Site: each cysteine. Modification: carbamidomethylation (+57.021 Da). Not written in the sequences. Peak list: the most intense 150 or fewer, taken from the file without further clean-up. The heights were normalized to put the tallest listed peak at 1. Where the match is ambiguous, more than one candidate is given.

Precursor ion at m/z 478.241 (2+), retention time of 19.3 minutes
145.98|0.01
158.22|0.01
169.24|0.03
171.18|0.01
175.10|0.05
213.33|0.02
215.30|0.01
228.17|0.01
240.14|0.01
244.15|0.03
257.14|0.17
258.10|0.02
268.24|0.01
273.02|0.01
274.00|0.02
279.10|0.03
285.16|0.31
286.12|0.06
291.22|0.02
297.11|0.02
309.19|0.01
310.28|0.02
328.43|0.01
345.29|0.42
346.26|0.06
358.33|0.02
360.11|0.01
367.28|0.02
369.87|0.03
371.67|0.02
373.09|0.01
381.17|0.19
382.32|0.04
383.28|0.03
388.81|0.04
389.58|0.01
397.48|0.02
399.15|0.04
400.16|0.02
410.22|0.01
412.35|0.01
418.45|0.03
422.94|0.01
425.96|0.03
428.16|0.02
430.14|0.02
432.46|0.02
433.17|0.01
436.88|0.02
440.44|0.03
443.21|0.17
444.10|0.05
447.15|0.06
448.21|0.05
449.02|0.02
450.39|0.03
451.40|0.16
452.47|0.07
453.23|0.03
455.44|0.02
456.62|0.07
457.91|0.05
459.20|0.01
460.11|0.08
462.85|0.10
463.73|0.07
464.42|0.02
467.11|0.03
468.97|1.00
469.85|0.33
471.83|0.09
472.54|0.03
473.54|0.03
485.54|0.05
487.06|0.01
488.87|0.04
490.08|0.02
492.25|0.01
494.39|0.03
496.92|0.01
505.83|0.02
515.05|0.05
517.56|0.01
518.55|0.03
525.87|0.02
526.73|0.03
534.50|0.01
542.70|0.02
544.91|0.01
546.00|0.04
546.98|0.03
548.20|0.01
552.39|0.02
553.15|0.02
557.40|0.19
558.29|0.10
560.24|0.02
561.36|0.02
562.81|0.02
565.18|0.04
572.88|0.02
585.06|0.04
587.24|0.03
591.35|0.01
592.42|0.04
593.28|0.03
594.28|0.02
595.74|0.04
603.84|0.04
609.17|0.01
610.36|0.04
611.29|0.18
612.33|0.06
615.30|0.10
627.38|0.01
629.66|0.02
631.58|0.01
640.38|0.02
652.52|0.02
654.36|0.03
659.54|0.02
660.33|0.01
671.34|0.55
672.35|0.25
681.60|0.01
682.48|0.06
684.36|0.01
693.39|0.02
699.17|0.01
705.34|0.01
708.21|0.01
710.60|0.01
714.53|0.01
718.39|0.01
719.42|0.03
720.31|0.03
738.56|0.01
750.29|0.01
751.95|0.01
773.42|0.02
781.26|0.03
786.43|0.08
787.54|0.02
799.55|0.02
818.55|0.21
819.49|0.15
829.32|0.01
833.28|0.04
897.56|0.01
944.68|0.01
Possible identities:
1. HFNPDGLR [very high, 99%]
PTMs: none | Molecular formula: C42H62N14O12 | Calculated mass: 954.4672 Da | Explained intensity: 49% | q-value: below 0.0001 | Neutral mass: 954.467 Da | Order not shown by the fragments: G6-L7
Annotated peaks: {"468.97": "precursor-H2O++", "671.34": "y6", "345.29": "y3", "285.16": "b2", "672.35": "y6 isotope", "818.55": "y7", "557.40": "y5", "381.17": "b3-H2O", "611.29": "b5", "257.14": "a2", "443.21": "y4-NH3", "460.11": "y4", "612.33": "b5 isotope", "444.10": "y4-NH3 isotope", "175.10": "y1", "399.15": "b3", "654.36": "y6-NH3"}

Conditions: Sample source (organism): Eubacterium limosum. Experimental condition: strain: ATCC 8486; material: cells; medium: defined medium with 50 mM proline betaine; treatment: growth substrate proline betaine. Digestion was done with trypsin. The instrument in this experiment was Orbitrap Fusion. Fragment m/z values are accurate only to about 0.5.